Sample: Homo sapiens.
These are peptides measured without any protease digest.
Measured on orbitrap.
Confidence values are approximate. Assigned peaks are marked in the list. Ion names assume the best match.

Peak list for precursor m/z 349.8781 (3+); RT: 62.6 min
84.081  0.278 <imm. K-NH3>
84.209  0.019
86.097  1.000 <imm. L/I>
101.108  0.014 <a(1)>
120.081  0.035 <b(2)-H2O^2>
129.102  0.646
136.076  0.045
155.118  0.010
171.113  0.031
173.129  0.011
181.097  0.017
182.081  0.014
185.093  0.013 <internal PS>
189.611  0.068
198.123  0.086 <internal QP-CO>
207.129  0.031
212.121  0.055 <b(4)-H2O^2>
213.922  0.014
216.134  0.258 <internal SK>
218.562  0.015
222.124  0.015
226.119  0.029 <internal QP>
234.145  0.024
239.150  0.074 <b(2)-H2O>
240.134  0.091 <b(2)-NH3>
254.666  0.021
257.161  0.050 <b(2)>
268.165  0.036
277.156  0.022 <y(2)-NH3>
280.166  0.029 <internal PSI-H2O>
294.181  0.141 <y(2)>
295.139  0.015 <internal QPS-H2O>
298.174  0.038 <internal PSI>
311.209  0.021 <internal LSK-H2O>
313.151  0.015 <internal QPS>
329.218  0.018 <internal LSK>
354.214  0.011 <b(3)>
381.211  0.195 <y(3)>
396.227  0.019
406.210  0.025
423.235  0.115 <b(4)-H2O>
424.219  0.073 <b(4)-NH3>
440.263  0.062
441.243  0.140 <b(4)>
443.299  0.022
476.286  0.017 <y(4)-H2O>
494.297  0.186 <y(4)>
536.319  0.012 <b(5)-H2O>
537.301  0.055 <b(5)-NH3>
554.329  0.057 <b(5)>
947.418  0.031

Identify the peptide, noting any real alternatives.
- KQPSILSKF 99%

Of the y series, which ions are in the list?
y2, y3 and y4.